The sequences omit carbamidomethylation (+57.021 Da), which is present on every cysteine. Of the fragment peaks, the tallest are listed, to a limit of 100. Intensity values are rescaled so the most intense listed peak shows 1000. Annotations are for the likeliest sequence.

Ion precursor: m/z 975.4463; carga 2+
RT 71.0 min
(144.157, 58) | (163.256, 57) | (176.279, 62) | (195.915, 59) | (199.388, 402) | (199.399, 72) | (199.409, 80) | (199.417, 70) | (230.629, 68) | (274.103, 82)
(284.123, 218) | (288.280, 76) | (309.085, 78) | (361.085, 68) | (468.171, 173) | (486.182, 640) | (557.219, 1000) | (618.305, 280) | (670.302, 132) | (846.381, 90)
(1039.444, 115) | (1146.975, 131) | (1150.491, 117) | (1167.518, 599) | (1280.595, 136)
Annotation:
557.219  b6
486.182  b5
1167.518  y10
618.305  y6
284.123  b3
468.171  b5-H2O
1280.595  y11
670.302  b7
1150.491  y10-NH3
1039.444  y9
274.103  internal-SDA
Proposed peptide: (pyro)-QATSDALIQEYEAAEEAK [90%]
Calculated monoisotopic mass: 1948.8902 Da; Precursor error: -6.2 ppm; Share of listed intensity explained: 72%; Cleavages seen: 7 of 17; Order taken from the database: Q1-T3, S4-D5, E10-E12, A13-K18

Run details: The sample originates from Schistosoma mansoni. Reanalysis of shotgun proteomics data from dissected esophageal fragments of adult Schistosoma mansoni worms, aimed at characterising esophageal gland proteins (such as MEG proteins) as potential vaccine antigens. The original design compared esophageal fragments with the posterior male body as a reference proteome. The digesting enzyme was trypsin. Spectrometer: Q Exactive HF.